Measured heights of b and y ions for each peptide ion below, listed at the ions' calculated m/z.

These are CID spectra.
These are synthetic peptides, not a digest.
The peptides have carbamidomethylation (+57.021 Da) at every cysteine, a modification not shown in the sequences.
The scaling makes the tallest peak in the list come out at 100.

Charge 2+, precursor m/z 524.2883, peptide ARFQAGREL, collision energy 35
- 228.146 <23> b2+
- 375.214 <15> b3+
- 394.220 <92> b7++
- 410.719 <8> y7++
- 458.741 <62> b8++
- 474.267 <38> y4+
- 488.770 <15> y8++
- 503.272 <46> b4+
- 545.304 <54> y5+
- 574.310 <31> b5+
- 631.331 <23> b6+
- 673.363 <31> y6+
- 820.431 <100> y7+

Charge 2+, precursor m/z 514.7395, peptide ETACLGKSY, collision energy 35
- 182.081 <18> y1+
- 231.098 <3> b2+
- 269.113 <29> y2+
- 284.160 <4> y5++
- 302.135 <2> b3+
- 364.176 <6> y6++
- 397.208 <14> y3+
- 399.694 <7> y7++
- 424.203 <4> b8++
- 450.218 <1> y8++
- 454.230 <100> y4+
- 462.165 <3> b4+
- 567.314 <34> y5+
- 575.249 <7> b5+
- 632.271 <3> b6+
- 727.344 <11> y6+
- 760.366 <11> b7+
- 798.381 <12> y7+
- 847.398 <13> b8+

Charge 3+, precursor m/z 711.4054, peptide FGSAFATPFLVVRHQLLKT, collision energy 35
- 205.097 <1> b2+
- 292.129 <3> b3+
- 363.166 <5> b4+
- 448.277 <1> y7++
- 497.811 <2> y8++
- 510.235 <10> b5+
- 547.346 <2> y9++
- 581.272 <7> b6+
- 602.387 <4> y5+
- 677.422 <7> y11++
- 682.320 <14> b7+
- 697.385 <12> b13++
- 725.948 <16> y12++
- 739.446 <1> y6+
- 765.914 <1> b14++
- 776.472 <40> y13++
- 779.372 <2> b8+
- 811.991 <82> y14++
- 829.944 <5> b15++
- 885.525 <100> y15++
- 886.486 <37> b16++
- 895.547 <3> y7+
- 921.043 <35> y16++
- 926.441 <5> b9+
- 943.028 <4> b17++
- 964.559 <33> y17++
- 993.070 <16> y18++
- 994.616 <6> y8+
- 1007.075 <10> b18++
- 1093.684 <1> y9+
- 1206.768 <1> y10+

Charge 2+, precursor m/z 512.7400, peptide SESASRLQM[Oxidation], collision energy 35
- 166.053 <19> y1+
- 217.082 <47> b2+
- 294.112 <25> y2+
- 304.114 <11> b3+
- 375.151 <8> b4+
- 404.703 <36> y7++
- 407.196 <19> y3+
- 430.217 <5> b8++
- 462.183 <3> b5+
- 469.224 <3> y8++
- 563.297 <19> y4+
- 618.284 <28> b6+
- 650.329 <52> y5+
- 721.366 <22> y6+
- 731.368 <53> b7+
- 808.398 <100> y7+
- 859.427 <77> b8+

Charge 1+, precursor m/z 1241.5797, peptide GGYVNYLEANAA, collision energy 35
- 588.299 <1> y6+
- 654.288 <2> b6+
- 751.362 <3> y7+
- 767.372 <6> b7+
- 865.405 <3> y8+
- 896.415 <11> b8+
- 964.473 <2> y9+
- 967.452 <23> b9+
- 1081.495 <19> b10+
- 1152.532 <100> b11+

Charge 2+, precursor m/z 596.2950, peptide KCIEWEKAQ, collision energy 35
- 218.114 <21> y2+
- 289.133 <14> b2+
- 346.208 <31> y3+
- 402.217 <19> b3+
- 452.232 <6> y7++
- 475.251 <33> y4+
- 487.742 <6> b7++
- 523.260 <51> b8++
- 531.260 <26> b4+
- 532.247 <33> y8++
- 661.330 <56> y5+
- 717.339 <23> b5+
- 790.373 <47> y6+
- 846.381 <42> b6+
- 903.457 <54> y7+
- 974.476 <47> b7+
- 1045.514 <46> b8+
- 1063.488 <100> y8+

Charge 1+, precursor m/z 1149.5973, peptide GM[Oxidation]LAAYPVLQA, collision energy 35
- 460.222 <1> b5+
- 527.319 <86> y5+
- 623.286 <13> b6+
- 690.382 <33> y6+
- 720.339 <1> b7+
- 761.419 <9> y7+
- 819.407 <31> b8+
- 832.456 <4> y8+
- 932.491 <74> b9+
- 945.540 <8> y9+
- 1060.550 <100> b10+
- 1092.576 <1> y10+

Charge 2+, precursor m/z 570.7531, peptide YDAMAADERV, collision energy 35
- 274.187 <5> y2+
- 279.098 <26> b2+
- 350.135 <39> b3+
- 396.189 <16> y7++
- 403.230 <23> y3+
- 431.708 <6> y8++
- 481.175 <24> b4+
- 489.221 <2> y9++
- 512.214 <51> b9++
- 518.257 <33> y4+
- 552.212 <88> b5+
- 589.294 <66> y5+
- 623.249 <14> b6+
- 660.331 <100> y6+
- 738.276 <11> b7+
- 791.372 <32> y7+
- 862.409 <45> y8+
- 867.319 <2> b8+
- 977.436 <4> y9+
- 1023.420 <2> b9+

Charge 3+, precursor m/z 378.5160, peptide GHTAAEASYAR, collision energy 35
- 175.119 <3> y1+
- 195.088 <3> b2+
- 205.113 <3> y3++
- 246.156 <10> y2+
- 248.629 <11> y4++
- 284.130 <18> b6++
- 296.135 <2> b3+
- 319.648 <20> b7++
- 348.669 <1> y6++
- 363.164 <18> b8++
- 367.172 <100> b4+
- 409.219 <20> y3+
- 438.210 <9> b5+
- 444.696 <6> b9++
- 480.215 <3> b10++
- 496.251 <25> y4+
- 567.252 <20> b6+
- 638.289 <7> b7+

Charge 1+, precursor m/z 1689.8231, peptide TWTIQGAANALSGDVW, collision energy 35
- 676.330 <2> y6+
- 747.367 <2> y7+
- 758.383 <2> b7+
- 829.420 <4> b8+
- 861.410 <8> y8+
- 932.447 <10> y9+
- 943.463 <7> b9+
- 1003.484 <2> y10+
- 1014.500 <29> b10+
- 1060.506 <17> y11+
- 1127.584 <26> b11+
- 1188.564 <21> y12+
- 1214.616 <13> b12+
- 1271.638 <7> b13+
- 1301.648 <10> y13+
- 1386.665 <39> b14+
- 1402.696 <12> y14+
- 1485.733 <100> b15+
- 1588.775 <3> y15+